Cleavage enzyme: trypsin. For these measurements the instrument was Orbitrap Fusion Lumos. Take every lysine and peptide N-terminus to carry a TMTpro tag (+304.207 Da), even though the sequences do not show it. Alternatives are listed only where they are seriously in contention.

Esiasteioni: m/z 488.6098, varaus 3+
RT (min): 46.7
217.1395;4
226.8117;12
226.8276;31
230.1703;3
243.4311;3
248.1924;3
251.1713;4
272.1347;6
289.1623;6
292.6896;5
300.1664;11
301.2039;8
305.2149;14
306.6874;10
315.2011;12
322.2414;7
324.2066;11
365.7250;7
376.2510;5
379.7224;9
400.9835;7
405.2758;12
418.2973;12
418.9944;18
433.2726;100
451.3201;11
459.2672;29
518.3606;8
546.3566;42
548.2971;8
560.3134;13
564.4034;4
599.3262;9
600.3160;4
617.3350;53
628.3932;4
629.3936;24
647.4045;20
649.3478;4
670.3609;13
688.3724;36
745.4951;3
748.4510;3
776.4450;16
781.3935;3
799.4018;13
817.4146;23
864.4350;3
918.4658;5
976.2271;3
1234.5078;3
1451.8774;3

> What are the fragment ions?
  289.1623 y2
  459.2672 y4
  560.3134 y5
  617.3350 y6
  688.3724 y7
  817.4146 y8
  918.4658 y9
  433.2726 b1
  546.3566 b2
  647.4045 b3
  776.4450 b4
  272.1347 y2-NH3
  599.3262 y6-H2O
  300.1664 y6-H2O^2
  670.3609 y7-H2O
  799.4018 y8-H2O
  629.3936 b3-H2O
  405.2758 a1
  518.3606 a2
  748.4510 a4
  305.2149 intact tag

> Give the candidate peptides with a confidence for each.
QLTEAGTGLNR - very high, 99%